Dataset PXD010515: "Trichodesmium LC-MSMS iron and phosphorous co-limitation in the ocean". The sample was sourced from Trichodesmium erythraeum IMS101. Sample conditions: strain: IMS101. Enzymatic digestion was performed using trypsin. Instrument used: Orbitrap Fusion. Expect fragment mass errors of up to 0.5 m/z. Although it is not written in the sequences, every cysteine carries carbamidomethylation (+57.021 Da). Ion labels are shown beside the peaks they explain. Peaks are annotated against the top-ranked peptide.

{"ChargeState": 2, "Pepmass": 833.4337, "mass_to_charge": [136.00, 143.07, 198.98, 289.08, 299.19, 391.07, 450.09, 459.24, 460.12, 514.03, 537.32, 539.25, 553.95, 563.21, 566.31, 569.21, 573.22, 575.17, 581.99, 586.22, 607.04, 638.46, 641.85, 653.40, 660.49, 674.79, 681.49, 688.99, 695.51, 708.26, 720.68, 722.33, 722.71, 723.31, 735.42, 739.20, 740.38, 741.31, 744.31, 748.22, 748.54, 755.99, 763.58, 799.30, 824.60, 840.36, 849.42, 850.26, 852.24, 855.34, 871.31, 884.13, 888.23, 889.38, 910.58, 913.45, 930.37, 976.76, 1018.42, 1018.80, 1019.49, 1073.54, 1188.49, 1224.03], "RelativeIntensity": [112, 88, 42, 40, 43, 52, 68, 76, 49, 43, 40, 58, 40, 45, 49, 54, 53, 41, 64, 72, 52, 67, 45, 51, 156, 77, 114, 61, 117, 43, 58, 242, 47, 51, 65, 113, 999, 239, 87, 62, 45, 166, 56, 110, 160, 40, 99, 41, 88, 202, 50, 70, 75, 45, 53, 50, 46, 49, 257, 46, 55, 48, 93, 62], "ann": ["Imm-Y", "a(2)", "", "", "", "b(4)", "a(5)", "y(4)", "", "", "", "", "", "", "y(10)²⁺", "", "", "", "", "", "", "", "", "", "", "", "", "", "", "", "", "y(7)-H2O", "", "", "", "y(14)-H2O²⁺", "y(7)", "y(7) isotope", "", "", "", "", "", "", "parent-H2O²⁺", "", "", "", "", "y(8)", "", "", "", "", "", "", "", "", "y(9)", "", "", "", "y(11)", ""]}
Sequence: AVYGSGLYDPAIANVR
ID confidence: almost certain
Modifications: none; Elemental formula: C75H116N20O23; Cleavages seen: 7 of 15; Protein's organism: Trichodesmium erythraeum; Neutral mass: 1664.853 Da; Residues whose order the peaks leave open: A1-G4, P10-I12, A13-R16